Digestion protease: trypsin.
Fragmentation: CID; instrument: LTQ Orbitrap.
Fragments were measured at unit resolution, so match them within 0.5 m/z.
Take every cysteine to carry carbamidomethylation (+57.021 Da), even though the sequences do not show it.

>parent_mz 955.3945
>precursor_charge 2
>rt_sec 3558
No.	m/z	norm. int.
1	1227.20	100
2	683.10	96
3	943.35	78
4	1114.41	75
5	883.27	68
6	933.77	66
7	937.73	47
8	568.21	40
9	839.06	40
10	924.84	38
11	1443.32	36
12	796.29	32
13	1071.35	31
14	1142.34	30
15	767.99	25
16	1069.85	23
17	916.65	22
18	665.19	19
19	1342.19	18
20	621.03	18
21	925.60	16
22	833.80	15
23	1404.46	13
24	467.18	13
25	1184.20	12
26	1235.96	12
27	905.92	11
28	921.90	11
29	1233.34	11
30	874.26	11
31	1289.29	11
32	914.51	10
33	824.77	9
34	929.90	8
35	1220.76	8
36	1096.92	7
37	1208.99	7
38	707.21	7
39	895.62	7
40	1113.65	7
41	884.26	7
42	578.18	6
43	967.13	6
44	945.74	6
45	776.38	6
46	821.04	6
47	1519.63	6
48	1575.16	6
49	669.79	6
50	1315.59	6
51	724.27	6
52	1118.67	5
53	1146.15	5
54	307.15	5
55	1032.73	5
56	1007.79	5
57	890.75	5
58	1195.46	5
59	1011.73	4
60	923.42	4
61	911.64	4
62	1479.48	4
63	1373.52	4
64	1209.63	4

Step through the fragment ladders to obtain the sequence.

The precursor's neutral mass is 1908.774 Da, given m/z 955.3945 and charge 2+.

y-ion ladder, read starting at the C-terminus, from H2O plus a proton (19.018):
y2 307.15: +288.13 = possibly C(+57.02) + K/Q
y3 467.18: +160.03 = C(+57.02)
y4 568.21: +101.03 = T
y5 683.10: +114.89 = D
y6 796.29: +113.19 = L/I
y7 943.35: +147.06 = F
y8 1071.35: +128.00 = K/Q
y9 1142.34: +70.99 = A
y10 1289.29: +146.95 = F
y11 1404.46: +115.17 = D
y12 1519.63: +115.17 = D
How far from the last y ion to MH+? 390.15 = residues left unassigned

In the b series, reading runs from the N-terminus and begins at a proton (1.007):
b(n) 621.03: +620.02 = residues left unassigned
b(n) 767.99: +146.96 = F
b(n) 839.06: +71.07 = A
b(n) 967.13: +128.07 = K/Q
b(n) 1114.41: +147.28 = F
b(n) 1227.20: +112.79 = L/I
b(n) 1342.19: +114.99 = D
b(n) 1443.32: +101.13 = T
Remainder from the last b ion to MH+ minus water: 448.45 = residues left unassigned

The steps fix [390.15 Da]DDFA(K/Q)FLDTC[288.13 Da], where a mass stands for residues that they leave open. Each L may be isoleucine.

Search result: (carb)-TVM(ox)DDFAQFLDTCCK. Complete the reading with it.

The gap of 390.15 is (carb)-TVM(ox), calculated 390.157.
The gap of 288.13 is C(cam)K, calculated 288.126.
Whole peptide: calculated 1908.769 Da, measured 1908.774.

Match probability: 90%
Interpreted peaks: 307.15 y2, 467.18 y3, 568.21 y4, 621.03 b5, 665.19 y5-H2O, 683.10 y5, 767.99 b6, 796.29 y6, 821.04 b7-H2O, 824.77 y13-H2O++, 833.80 y13++, 839.06 b7, 874.26 y14-H2O++, 883.27 y14++, 943.35 y7, 967.13 b8, 1071.35 y8, 1114.41 b9, 1142.34 y9, 1227.20 b10, 1289.29 y10, 1342.19 b11, 1404.46 y11, 1443.32 b12, 1519.63 y12